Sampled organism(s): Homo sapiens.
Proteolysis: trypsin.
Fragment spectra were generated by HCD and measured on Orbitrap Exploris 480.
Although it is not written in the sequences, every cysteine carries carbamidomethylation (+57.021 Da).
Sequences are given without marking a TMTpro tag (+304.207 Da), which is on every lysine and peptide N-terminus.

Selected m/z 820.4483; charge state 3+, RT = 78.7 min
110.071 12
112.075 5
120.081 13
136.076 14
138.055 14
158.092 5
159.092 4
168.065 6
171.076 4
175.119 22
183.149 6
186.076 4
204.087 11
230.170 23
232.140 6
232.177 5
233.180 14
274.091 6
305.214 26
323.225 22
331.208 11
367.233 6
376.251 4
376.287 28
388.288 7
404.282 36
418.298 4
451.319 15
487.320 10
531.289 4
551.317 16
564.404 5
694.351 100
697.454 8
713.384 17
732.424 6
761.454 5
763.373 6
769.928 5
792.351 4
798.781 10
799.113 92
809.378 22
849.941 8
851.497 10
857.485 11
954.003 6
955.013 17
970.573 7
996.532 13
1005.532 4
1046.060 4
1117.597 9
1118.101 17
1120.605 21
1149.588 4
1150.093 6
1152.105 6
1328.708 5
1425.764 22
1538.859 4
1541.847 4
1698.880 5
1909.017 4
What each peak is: imm(Y) at 136.076 | y1-NH3 at 158.092 | y1 at 175.119 | y2 at 232.140 | cleaved tag at 305.214 | y3 at 331.208 | a1 at 376.287 | b1 at 404.282 | b2-CH4SO at 487.320 | y5 at 531.289 | b2 at 551.317 | y6 at 694.351 | b4-CH4SO at 697.454 | y10++ at 713.384 | PSKD internal at 732.424 | b4 at 761.454 | y11++ at 769.928 | y7-NH3 at 792.351 | parent-CH4SO+++ at 799.113 | y7 at 809.378 | y12++ at 849.941 | b5-CH4SO at 857.485 | y14++ at 955.013 | b6-CH4SO at 970.573 | y9 at 1328.708 | y10 at 1425.764 | y11 at 1538.859 | y12 at 1698.880 | y14 at 1909.017
Peptide matches:
  VM[Oxidation]PICLPSKDYAEVGR 99%
PTMs: oxidation on M2
Formula: C96[13C]14H181N23[15N]4O31S2
Monoisotopic mass: 2458.3209 Da
Intensity explained: 63%
Bonds covered: 12 of 15
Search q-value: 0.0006
Protein match: Haptoglobin (HP, P00738)
Location: 262-277
Organism: Homo sapiens
Measured neutral mass: 2458.323 Da
Residues the ladder does not order: P3-I4, S8-K9, A12-E13